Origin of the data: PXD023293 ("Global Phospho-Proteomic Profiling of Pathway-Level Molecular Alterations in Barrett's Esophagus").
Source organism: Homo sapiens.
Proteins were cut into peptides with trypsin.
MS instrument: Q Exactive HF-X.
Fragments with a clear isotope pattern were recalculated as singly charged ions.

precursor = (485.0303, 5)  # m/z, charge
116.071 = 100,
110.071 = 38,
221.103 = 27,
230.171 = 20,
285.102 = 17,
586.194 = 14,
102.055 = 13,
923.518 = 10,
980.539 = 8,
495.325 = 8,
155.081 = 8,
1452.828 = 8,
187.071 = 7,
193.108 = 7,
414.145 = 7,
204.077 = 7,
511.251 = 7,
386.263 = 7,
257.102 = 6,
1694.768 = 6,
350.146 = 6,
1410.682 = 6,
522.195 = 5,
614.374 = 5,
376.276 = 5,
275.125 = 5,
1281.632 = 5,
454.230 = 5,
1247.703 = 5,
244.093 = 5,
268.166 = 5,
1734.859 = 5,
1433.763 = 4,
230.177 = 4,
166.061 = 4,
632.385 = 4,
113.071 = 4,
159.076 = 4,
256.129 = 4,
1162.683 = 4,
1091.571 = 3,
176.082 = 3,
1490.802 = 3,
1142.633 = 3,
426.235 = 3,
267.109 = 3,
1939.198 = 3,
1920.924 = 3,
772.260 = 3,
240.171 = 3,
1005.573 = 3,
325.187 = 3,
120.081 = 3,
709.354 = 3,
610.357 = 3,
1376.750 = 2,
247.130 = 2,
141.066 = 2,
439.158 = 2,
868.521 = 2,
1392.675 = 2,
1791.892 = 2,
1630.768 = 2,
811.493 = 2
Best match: M(+15.99)HEGDEGPGHHHK(+229.16)PGLGEGTP
Est. probability: 80%
Other candidates: MH(+15.99)EGDEGPGHHHK(+229.16)PGLGEGTP (confidence 5%); something else (confidence 15%)
Too few site-determining ions to place the modification firmly.
Organism: Homo sapiens
Fragment ions (first sequence): 102.055 E immonium, 110.071 H immonium, 116.071 y1, 141.066 int. GT-H2O, 155.081 int. GP, 159.076 int. GT, 187.071 int. EG, 221.103 b2-CH4SO, 230.171 intact tag, 244.093 int. GEG, 247.130 int. HH-CO, 256.129 y3-H2O, 267.109 int. HE, 268.166 int. PGL, 275.125 int. HH, 285.102 b2, 325.187 int. PGLG, 350.146 b3-CH4SO, 414.145 b3, 439.158 int. HEGD, 454.230 int. PGLGE, 495.325 int. HK(+229.16), 511.251 int. PGLGEG, 522.195 b5-CH4SO, 586.194 b5, 632.385 int. HHK(+229.16), 709.354 y8-H2O, 772.260 b7, 923.518 int. PGHHHK(+229.16), 1630.768 b13-CH4SO, 1694.768 b13